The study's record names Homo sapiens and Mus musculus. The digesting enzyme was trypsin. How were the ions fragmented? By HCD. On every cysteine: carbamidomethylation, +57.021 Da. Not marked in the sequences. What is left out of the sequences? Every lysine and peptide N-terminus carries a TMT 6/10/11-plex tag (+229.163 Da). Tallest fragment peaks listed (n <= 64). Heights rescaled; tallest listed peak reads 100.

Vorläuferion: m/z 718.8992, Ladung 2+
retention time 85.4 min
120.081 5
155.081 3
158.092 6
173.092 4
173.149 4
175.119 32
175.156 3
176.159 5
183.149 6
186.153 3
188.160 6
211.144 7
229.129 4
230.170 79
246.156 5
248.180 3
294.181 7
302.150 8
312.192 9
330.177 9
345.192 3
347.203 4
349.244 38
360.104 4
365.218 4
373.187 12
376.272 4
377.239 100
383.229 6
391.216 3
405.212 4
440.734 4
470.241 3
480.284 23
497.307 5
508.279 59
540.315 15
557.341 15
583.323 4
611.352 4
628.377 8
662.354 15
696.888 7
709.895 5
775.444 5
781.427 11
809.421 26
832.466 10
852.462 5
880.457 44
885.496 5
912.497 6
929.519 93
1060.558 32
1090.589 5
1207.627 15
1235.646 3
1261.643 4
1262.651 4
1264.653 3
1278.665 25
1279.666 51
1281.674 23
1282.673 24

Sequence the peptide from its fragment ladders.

For precursor m/z 718.8992 and charge 2+: neutral mass 1435.784 Da.

y ladder, read from the C-terminal end, beginning with water plus a proton (19.018):
y1 175.119: +156.101 = R
y2 246.156: +71.037 = A
y3 347.203: +101.047 = T
y5 557.341: +210.138 = a gap (could be L/I + P, in either order)
y6 628.377: +71.036 = A
y7 775.444: +147.067 = F
y8 832.466: +57.022 = G
y9 929.519: +97.053 = P
y10 1060.558: +131.039 = M
Mass difference, last y ion to MH+: 376.23 = F with the terminal +229.16

b series from the N-terminal end, starting value H+ (1.007):
b1 377.239: +376.232 = F with the terminal +229.16
b2 508.279: +131.040 = M
b4 662.354: +154.075 = a gap (could be G + P, in either order)
b5 809.421: +147.067 = F
b6 880.457: +71.036 = A
b8 1090.589: +210.132 = a gap (could be L/I + P, in either order)
Difference between MH+ less water and the last b ion: 328.19 = a gap of unknown composition

Reading, N- to C-terminus: FMPGFA[210.132 Da]TAR (unresolved stretches are given as masses).

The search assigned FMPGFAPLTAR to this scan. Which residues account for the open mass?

- PL: calculated 210.137, observed 210.132
The peptide's calculated mass is 1435.785 Da.

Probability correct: 99%
Peak assignments: 120.081 immonium F | 155.081 int. PG | 158.092 y1-NH3 | 173.092 int. TA | 175.119 y1 | 183.149 int. PL-CO | 211.144 int. PL | 229.129 y2-NH3 | 230.170 whole tag | 246.156 y2 | 294.181 int. PLT-H2O | 302.150 int. PGF | 312.192 int. PLT | 330.177 y3-NH3 | 347.203 y3 | 349.244 a1 | 373.187 int. PGFA | 377.239 b1 | 383.229 int. APLT | 470.241 int. PGFAP | 480.284 a2 | 508.279 b2 | 540.315 y5-NH3 | 557.341 y5 | 583.323 int. PGFAPL | 611.352 y6-NH3 | 628.377 y6 | 662.354 b4 | 709.895 precursor-H2O++ | 775.444 y7 | 781.427 a5 | 809.421 b5 | 832.466 y8 | 852.462 a6 | 880.457 b6 | 912.497 y9-NH3 | 929.519 y9 | 1060.558 y10 | 1090.589 b8